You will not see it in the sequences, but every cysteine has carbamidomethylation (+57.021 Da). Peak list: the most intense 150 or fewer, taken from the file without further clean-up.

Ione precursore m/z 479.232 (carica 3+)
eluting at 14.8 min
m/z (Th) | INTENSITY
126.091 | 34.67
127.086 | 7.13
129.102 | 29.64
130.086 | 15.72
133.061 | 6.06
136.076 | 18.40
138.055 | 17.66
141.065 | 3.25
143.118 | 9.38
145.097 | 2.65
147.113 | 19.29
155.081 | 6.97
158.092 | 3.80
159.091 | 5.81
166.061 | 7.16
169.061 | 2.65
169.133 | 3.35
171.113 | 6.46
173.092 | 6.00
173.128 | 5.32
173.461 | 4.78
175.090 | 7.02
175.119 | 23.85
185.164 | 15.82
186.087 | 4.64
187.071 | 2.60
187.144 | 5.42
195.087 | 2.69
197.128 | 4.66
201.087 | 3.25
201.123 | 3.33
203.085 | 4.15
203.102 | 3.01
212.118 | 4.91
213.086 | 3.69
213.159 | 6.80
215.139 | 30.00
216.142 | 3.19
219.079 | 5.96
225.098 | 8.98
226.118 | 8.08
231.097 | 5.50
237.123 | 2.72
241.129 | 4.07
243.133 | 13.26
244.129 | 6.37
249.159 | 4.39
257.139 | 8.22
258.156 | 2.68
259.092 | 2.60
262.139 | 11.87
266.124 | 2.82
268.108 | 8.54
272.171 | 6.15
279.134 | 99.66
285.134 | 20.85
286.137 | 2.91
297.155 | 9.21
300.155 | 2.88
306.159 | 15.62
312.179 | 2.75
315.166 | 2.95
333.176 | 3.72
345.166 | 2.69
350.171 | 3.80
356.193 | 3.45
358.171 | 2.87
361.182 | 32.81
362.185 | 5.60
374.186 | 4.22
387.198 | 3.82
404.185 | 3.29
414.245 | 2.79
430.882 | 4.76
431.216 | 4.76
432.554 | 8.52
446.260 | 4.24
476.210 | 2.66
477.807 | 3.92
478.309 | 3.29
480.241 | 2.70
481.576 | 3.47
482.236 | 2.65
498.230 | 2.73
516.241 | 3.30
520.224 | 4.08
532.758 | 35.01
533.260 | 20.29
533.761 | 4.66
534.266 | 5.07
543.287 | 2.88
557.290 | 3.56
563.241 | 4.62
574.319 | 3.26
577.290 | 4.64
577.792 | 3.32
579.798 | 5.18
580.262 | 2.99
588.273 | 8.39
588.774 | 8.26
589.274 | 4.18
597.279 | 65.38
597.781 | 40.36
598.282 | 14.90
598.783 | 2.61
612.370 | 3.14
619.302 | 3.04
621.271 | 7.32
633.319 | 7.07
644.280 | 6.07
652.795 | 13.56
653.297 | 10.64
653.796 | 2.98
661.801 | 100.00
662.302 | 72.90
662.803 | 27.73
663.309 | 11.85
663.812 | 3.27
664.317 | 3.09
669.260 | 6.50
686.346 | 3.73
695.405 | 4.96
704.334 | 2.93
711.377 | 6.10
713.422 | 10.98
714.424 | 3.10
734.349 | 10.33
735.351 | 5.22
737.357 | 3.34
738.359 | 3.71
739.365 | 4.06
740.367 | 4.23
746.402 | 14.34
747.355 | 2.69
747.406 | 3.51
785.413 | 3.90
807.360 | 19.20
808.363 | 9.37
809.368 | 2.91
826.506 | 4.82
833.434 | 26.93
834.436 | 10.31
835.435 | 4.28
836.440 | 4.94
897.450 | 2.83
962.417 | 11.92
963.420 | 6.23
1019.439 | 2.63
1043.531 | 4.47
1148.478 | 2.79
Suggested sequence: IEETRPFSDGER
Match confidence: confident, 99%
Mods: none
Chemical formula: C60H94N18O23
Calculated monoisotopic mass: 1434.6739 Da
Explained intensity: 44%
Bonds covered: 9 of 11
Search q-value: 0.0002
Precursor neutral mass: 1434.674 Da
Order taken from the database: P6-F7, G10-E11
Labelled peaks: y(1) at 175.119 | y(3) at 361.182 | y(4) at 476.210 | y(5) at 563.241 | y(7) at 807.360 | y(7)^2 at 404.185 | y(8)^2 at 482.236 | y(9)^2 at 532.758 | y(10)^2 at 597.279 | y(11)^2 at 661.801 | b(2) at 243.133 | b(5)^2 at 315.166 | y(1)-17 at 158.092 | y(10)-18^2 at 588.273 | y(11)-18^2 at 652.795 | b(5)-18^2 at 306.159 | a(2) at 215.139 | internal-ETR at 387.198 | internal-EETR at 516.241 | a(2)+i at 216.142 | y(3)+i at 362.185 | y(9)^2+i at 533.260 | y(9)^2+2i at 533.761 | y(9)^2+3i at 534.266 | y(10)-18^2+i at 588.774 | y(10)-18^2+2i at 589.274 | y(10)^2+i at 597.781 | y(10)^2+2i at 598.282 | y(10)^2+3i at 598.783 | y(11)-18^2+i at 653.297 | y(11)-18^2+2i at 653.796 | y(11)^2+i at 662.302 | y(11)^2+2i at 662.803 | y(11)^2+3i at 663.309 | y(7)+i at 808.363 | y(7)+2i at 809.368

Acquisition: Proteins were digested with trypsin. Recorded with HCD fragmentation (instrument: Orbitrap Fusion).